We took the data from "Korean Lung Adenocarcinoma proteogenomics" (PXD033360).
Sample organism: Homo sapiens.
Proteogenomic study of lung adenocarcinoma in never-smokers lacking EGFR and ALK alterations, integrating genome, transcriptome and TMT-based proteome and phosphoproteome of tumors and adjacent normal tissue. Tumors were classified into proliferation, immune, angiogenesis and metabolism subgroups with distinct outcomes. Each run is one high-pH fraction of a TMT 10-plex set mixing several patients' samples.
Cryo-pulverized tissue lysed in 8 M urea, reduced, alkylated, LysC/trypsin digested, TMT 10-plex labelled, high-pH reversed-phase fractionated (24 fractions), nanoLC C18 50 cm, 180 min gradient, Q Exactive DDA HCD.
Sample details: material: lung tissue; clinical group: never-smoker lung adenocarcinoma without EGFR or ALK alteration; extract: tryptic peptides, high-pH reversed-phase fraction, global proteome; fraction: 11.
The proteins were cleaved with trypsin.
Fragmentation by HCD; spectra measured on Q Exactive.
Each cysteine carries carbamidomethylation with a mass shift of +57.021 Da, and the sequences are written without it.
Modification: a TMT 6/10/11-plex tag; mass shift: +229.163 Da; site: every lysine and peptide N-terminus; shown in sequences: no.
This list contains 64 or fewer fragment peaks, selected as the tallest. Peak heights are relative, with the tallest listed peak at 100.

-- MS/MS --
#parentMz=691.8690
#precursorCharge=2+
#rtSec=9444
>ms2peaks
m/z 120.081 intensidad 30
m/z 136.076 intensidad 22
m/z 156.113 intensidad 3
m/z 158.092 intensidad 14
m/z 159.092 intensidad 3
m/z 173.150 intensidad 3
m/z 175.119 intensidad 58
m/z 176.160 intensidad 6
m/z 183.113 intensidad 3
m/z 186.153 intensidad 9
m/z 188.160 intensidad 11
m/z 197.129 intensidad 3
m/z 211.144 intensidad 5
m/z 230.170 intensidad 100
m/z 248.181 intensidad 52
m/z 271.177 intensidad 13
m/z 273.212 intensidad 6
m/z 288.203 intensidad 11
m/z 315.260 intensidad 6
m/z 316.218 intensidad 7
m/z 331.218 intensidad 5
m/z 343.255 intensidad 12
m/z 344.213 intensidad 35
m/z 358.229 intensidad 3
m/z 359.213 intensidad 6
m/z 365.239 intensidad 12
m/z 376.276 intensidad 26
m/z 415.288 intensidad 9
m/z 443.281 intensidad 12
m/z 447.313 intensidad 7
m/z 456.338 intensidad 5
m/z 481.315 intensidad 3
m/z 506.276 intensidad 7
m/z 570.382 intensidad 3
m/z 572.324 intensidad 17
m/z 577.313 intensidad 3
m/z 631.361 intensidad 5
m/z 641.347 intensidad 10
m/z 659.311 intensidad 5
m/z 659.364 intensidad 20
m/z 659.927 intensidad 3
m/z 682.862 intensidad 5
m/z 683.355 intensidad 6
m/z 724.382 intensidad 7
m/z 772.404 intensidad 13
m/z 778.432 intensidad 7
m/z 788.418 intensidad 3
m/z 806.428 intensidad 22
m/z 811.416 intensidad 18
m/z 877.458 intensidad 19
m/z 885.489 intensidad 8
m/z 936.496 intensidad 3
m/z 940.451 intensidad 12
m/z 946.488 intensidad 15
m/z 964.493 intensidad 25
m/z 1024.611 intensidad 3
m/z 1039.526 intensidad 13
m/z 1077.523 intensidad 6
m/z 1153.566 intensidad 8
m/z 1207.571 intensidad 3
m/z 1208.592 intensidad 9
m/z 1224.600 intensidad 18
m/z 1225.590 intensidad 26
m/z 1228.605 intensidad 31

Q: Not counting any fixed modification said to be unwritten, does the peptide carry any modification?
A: The answer is no.

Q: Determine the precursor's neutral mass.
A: Using (m/z − 1.00728) × 2, the mass is 1381.723 Da.

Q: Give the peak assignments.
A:
y1 +R: 175.119
y2 +L: 288.203
y4 +SM: 506.276
y5 +A: 577.313
y6 +F: 724.382
y7 +S: 811.416
y8 +E: 940.451
y9 +V: 1039.526
b1 +N: 344.213
b2 +V: 443.281
b3 +E: 572.324
b5 +SF: 806.428
b6 +A: 877.458
b7 +S: 964.493
y1-NH3: 158.092
y2-NH3: 271.177
b4-H2O: 641.347
b5-H2O: 788.418
b7-H2O: 946.488
b8-H2O: 1077.523
a1: 316.218
a2: 415.288
a5: 778.432
a7: 936.496
p-H2O(2+): 682.862
p-NH3(2+): 683.355
imm F: 120.081
intact tag: 230.170

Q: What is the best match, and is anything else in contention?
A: {"NVESFASMLR": "very strong"}

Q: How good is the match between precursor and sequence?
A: By calculation the m/z is 691.8686, which means an error of +0.6 ppm.

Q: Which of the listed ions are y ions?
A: y1, y2, y4, y5, y6, y7, y8 and y9.

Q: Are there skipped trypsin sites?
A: No missed sites.

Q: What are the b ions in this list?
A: b1, b2, b3, b5, b6 and b7.